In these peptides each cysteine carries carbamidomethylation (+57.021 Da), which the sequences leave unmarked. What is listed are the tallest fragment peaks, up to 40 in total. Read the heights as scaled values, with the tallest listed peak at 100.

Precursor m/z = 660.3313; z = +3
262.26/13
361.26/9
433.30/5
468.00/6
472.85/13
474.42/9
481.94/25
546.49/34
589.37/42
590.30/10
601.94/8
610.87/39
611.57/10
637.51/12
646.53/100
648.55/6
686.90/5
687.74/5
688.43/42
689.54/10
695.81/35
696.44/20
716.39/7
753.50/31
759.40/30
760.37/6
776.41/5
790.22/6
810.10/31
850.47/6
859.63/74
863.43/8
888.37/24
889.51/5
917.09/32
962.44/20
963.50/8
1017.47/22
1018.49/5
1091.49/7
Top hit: LYRPDMSVEEAVDLVDK (prob. 0.99)
Chemical formula: C86H139N21O30S
Precursor error: +0.2 ppm
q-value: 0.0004
Stretches of unproven order: L1-R3, P4-M6
Assigned peaks:
y2: 262.26
y3: 361.26
b3: 433.30
b8-H2O^2+: 472.85
y4: 474.42
b8^2+: 481.94
b9^2+: 546.49
y5: 589.37
y5 M+1: 590.30
b10-H2O^2+: 601.94
b10^2+: 610.87
b11-H2O^2+: 637.51
b11^2+: 646.53
b12-H2O^2+: 686.90
y6: 688.43
y6 M+1: 689.54
b12^2+: 695.81
y13-H2O^2+: 716.39
b13^2+: 753.50
y7: 759.40
y7 M+1: 760.37
b6: 776.41
b14^2+: 810.10
b15-H2O^2+: 850.47
b15^2+: 859.63
b7: 863.43
y8: 888.37
y8 M+1: 889.51
b16^2+: 917.09
b8: 962.44
b8 M+1: 963.50
y9: 1017.47
y9 M+1: 1018.49
b9: 1091.49

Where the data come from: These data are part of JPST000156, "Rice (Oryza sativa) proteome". In terms of species, the sample is from Oryza sativa. Conditions of this sample: material: undifferentiated cultured cells; extract: tryptic digest. The protease used was trypsin. These spectra were measured on LTQ Orbitrap. Fragment masses are of low resolution, good to about 0.5 m/z.